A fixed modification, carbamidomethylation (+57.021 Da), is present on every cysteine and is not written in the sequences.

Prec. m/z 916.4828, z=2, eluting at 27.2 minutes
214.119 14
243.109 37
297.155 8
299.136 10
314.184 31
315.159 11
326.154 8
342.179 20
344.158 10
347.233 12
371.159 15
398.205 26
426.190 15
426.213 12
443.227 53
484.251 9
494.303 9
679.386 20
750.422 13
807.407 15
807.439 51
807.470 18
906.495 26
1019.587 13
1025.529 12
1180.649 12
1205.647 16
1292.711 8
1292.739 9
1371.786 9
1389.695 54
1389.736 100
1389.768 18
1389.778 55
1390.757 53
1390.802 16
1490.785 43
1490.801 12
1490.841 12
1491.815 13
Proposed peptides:
1. GANVTPSGEIVGAGQFTVK - 0.99
Modifications: none
Chemical formula: C80H130N22O27
Calculated mass: 1830.9476 Da
Explained intensity: 54%
Bond coverage: 11 of 18
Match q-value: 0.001
Neutral mass: 1830.951 Da
Peak annotations: int NV 214.119, b3 243.109, a4 314.184, b4 342.179, y3 347.233, int PSGE 371.159, b5 443.227, y4 494.303, y6 679.386, y7 750.422, y8 807.439, y9 906.495, y10 1019.587, b11 1025.529, y12 1205.647, y14 1389.736, y15 1490.785

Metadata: The protease used was trypsin.